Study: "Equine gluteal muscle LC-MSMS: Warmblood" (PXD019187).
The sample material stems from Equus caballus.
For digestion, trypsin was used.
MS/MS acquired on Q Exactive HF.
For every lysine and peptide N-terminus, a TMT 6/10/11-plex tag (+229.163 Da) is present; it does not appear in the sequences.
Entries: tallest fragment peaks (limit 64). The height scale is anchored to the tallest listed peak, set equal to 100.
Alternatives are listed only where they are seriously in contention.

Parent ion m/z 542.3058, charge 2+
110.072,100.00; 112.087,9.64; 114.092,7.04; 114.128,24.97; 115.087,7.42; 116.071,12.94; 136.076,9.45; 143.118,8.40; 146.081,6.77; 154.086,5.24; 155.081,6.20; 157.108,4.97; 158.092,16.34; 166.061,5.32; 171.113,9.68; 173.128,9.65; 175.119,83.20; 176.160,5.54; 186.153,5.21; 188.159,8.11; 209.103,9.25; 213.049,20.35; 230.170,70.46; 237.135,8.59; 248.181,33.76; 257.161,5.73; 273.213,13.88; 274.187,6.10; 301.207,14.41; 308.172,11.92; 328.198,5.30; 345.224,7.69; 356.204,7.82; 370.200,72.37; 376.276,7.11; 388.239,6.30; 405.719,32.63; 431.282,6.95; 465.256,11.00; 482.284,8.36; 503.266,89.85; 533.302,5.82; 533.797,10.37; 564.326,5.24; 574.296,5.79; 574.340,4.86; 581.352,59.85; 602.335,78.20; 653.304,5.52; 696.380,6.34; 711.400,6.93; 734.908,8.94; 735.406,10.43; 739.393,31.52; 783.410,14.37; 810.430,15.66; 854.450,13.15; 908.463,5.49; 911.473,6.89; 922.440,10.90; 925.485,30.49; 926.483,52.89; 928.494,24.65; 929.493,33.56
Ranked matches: {"ASDVHAVR": 0.99}
Elemental formula: C43[13C]4H79N14[15N]O14
Intensity explained: 68%
Bonds covered: 7 of 7
Measured neutral mass: 1082.597 Da
Matched peaks: 110.072 (imm(H)) | 112.087 (imm(R-NH3)) | 143.118 (int AV-CO) | 157.108 (y1-H2O) | 158.092 (y1-NH3) | 171.113 (int AV) | 175.119 (y1) | 209.103 (int HA) | 230.170 (whole tag) | 237.135 (int VH) | 257.161 (y2-NH3) | 273.213 (a1) | 274.187 (y2) | 301.207 (b1) | 308.172 (int VHA) | 328.198 (y3-NH3) | 345.224 (y3) | 370.200 (b5++) | 388.239 (b2) | 405.719 (b6++) | 465.256 (y4-NH3) | 482.284 (y4) | 503.266 (b3) | 533.302 (prec-H2O++) | 533.797 (prec-NH3++) | 564.326 (y5-NH3) | 574.340 (a4) | 581.352 (y5) | 602.335 (b4) | 696.380 (y6) | 711.400 (a5) | 739.393 (b5) | 783.410 (y7) | 810.430 (b6)